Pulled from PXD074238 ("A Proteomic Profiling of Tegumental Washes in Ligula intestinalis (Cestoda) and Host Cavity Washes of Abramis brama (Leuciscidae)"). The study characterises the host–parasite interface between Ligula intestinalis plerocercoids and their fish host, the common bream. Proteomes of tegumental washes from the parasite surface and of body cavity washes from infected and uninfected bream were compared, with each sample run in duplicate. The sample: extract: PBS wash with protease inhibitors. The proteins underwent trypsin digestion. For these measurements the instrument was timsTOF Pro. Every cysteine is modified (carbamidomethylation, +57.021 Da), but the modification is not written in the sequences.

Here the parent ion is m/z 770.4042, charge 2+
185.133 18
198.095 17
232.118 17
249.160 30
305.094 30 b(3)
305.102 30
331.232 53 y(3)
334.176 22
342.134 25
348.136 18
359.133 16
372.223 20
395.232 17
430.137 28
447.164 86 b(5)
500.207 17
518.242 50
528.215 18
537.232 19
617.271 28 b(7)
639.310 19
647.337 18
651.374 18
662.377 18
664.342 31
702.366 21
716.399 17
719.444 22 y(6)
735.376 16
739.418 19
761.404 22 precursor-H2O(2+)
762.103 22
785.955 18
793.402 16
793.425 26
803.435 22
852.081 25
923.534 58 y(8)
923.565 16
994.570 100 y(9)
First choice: CGSAAVAGFFQILAK (90%)
Modifications: only the fixed ones; Molecular formula: C70H110N18O19S; Precursor mass error: +1.5 ppm; Explained intensity: 37%; Cleavages seen: 6 of 14; Order taken from the database: C1-S3, G8-F9, F10-I12, L13-K15